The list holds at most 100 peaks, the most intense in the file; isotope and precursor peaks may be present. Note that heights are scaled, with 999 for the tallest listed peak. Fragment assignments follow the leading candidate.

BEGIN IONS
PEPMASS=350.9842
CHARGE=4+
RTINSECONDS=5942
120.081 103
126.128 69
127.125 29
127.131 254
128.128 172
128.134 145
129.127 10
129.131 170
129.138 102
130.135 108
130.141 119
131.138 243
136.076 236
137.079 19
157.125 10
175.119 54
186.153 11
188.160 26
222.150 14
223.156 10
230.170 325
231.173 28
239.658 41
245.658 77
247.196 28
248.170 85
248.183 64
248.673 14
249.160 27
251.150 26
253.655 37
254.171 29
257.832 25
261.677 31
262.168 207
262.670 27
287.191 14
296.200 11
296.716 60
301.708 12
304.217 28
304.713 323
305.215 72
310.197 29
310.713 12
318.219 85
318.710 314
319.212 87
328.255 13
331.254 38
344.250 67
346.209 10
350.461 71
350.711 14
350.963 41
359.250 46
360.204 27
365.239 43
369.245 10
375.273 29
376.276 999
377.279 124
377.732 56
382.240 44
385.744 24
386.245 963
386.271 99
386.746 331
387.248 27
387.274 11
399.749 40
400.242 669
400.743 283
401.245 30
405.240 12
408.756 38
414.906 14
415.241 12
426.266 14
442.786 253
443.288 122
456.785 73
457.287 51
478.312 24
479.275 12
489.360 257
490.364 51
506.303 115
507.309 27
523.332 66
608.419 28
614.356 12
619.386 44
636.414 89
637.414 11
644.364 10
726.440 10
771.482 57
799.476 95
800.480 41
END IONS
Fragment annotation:
* 376.276 = y1
* 489.360 = y2
* 386.271 = b1
* 523.332 = b2
* 262.168 = b2^2+
* 636.414 = b3
* 318.710 = b3^2+
* 799.476 = b4
* 400.242 = b4^2+
* 456.785 = b5^2+
* 359.250 = y1-17
* 506.303 = b2-17
* 253.655 = b2-17^2+
* 619.386 = b3-17
* 310.197 = b3-17^2+
* 608.419 = a3
* 771.482 = a4
* 223.156 = int(HL-28)
* 251.150 = int(HL)
* 136.076 = immonium Y
* 230.170 = whole tag
* 126.128 = reporter
* 127.125 = reporter
* 127.131 = reporter
* 128.128 = reporter
* 128.134 = reporter
* 129.127 = reporter
* 129.131 = reporter
* 129.138 = reporter
* 130.135 = reporter
* 130.141 = reporter
* 131.138 = reporter
* 137.079 = immonium Y isotope
* 231.173 = whole tag isotope
* 262.670 = b2^2+ isotope
* 319.212 = b3^2+ isotope
* 377.279 = y1 isotope
* 387.274 = b1 isotope
* 400.743 = b4^2+ isotope
* 401.245 = b4^2+ 2nd isotope
* 457.287 = b5^2+ isotope
* 490.364 = y2 isotope
* 507.309 = b2-17 isotope
* 637.414 = b3 isotope
* 800.480 = b4 isotope
Shortlist:
1) [TMT6plex]-RHLYILK[TMT6plex], 0.50
2) [TMT6plex]-RHLYLIK[TMT6plex], 0.50
The I/L forms fit the peaks equally well.
Observed mass: 1399.908 Da

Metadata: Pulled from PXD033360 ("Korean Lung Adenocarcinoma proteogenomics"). The sample comes from Homo sapiens. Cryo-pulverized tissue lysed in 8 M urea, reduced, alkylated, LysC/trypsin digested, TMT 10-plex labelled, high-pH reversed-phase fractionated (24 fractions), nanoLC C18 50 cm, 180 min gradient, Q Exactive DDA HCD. The sample: material: lung tissue; clinical group: never-smoker lung adenocarcinoma without EGFR or ALK alteration; extract: tryptic peptides, high-pH reversed-phase fraction, global proteome; fraction: 2. Proteins were cut into peptides with trypsin. Acquisition details: instrument Q Exactive, fragmentation HCD.